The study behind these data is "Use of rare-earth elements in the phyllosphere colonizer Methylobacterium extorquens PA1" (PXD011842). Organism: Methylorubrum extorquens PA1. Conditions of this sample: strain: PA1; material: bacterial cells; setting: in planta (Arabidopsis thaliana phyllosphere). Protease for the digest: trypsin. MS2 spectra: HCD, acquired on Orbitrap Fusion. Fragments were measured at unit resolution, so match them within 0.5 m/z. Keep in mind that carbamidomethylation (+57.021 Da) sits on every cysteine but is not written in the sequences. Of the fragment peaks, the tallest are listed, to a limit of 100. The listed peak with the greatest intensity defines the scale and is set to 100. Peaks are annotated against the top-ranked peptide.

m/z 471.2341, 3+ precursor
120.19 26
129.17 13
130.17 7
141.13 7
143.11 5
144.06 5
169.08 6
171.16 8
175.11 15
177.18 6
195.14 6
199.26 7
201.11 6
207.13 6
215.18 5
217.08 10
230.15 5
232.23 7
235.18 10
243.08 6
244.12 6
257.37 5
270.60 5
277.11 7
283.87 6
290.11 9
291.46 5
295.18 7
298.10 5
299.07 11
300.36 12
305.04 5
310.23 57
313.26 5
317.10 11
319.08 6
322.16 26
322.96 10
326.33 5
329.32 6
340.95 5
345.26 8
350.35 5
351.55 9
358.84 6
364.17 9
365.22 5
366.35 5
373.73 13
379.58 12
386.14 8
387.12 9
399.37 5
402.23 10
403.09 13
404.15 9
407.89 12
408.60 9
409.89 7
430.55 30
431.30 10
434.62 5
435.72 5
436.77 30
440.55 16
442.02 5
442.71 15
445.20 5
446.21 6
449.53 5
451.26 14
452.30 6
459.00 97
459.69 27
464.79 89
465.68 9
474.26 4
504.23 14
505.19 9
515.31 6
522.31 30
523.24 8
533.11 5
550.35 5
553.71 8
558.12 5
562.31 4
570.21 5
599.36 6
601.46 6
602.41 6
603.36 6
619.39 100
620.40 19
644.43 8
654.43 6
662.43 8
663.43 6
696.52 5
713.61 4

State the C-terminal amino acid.
Residue: arginine (R).

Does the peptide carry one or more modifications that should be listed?
Negative.

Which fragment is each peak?
- y1+ +R, 175.11
- y2+ +F, 322.16
- y3+ +E, 451.26
- y4+ +A, 522.31
- y5++ +P, 310.23
- b3+ +STQ, 317.10
- y4-H2O+, 504.23
- b4-H2O+, 386.14
- b4-NH3+, 387.12
- b8-H2O++, 436.77
- y5+ or b11++, 619.39
- imm F, 120.19
- y3+ M+1, 452.30

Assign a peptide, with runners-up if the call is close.
STQSFEIPAEFR
ID confidence: firm
Other candidates: nothing close

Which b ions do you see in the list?
b3.

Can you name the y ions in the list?
y1, y2, y3, y4 and y5.

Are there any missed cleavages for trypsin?
The peptide contains none.

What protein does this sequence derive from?
Granule-associated 11 kDa protein (gap11, Q8GPM0), residues 2 to 13 (shared; other genes: 1).